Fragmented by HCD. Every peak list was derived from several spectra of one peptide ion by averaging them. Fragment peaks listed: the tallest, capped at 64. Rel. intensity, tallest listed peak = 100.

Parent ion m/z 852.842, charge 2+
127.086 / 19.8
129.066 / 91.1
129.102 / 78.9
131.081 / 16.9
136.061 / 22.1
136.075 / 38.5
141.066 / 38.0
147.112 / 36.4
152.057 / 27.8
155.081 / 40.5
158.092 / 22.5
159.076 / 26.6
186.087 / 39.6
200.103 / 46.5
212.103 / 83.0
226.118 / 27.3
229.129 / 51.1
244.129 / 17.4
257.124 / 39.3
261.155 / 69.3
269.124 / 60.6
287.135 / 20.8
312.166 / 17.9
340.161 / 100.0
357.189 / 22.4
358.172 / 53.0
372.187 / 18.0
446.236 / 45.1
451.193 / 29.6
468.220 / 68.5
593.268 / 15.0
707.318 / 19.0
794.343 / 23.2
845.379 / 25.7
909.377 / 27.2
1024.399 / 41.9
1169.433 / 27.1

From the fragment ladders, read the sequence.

The neutral mass calculated from the precursor m/z 852.842 and charge 2+ is 1703.669 Da.

The y ions, taken from the C-terminus, build up from water plus a proton (19.018):
y1 147.112: +128.094 = K
y2 261.155: +114.043 = N
y4 446.236: +185.081 = a gap consistent with A + N, or G + Q
y5 593.268: +147.032 = M(+15.99)
y6 707.318: +114.050 = N
y7 794.343: +87.025 = S
y8 909.377: +115.034 = D
y9 1024.399: +115.022 = D
From the end of the y ladder to the whole peptide (MH+): 680.28 = a gap, not read here

Here is the b series, read from the N-terminus and starting from a proton (1.007):
b ion 129.066: +128.059 = a gap consistent with Q, or A + G
b ion 200.103: +71.037 = A
b ion 257.124: +57.021 = G
b ion 358.172: +101.048 = T

b 358.172 plus y 1024.399 differs from the neutral mass plus two protons by 323.11 = a gap, not read here

Together the steps give [128.059]AGT[323.11]DDSNM(+15.99)[185.081]NK, with each open stretch written as its mass.

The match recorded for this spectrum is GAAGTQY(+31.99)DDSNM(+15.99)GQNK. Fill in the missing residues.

128.059 = GA (calculated 128.059)
323.11 = QY(+31.99) (calculated 323.112)
185.081 = GQ (calculated 185.080)
The whole peptide comes to 1703.669 Da, against 1703.669 measured.

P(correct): 0.99
Ion assignments:
m/z 129.066: b2
m/z 129.102: y1-H2O
m/z 131.081: internal GT-CO
m/z 136.075: imm. Y
m/z 141.066: internal GT-H2O
m/z 147.112: y1
m/z 158.092: internal GQ-CO
m/z 159.076: internal GT
m/z 186.087: internal GQ
m/z 200.103: b3
m/z 229.129: a4
m/z 244.129: y2-NH3
m/z 257.124: b4
m/z 261.155: y2
m/z 269.124: internal GTQ-H2O
m/z 287.135: internal GTQ
m/z 340.161: b5-H2O
m/z 358.172: b5
m/z 372.187: y3-NH3
m/z 446.236: y4
m/z 468.220: b6-H2O
m/z 593.268: y5
m/z 707.318: y6
m/z 794.343: y7
m/z 845.379: y8-CH4SO
m/z 909.377: y8
m/z 1024.399: y9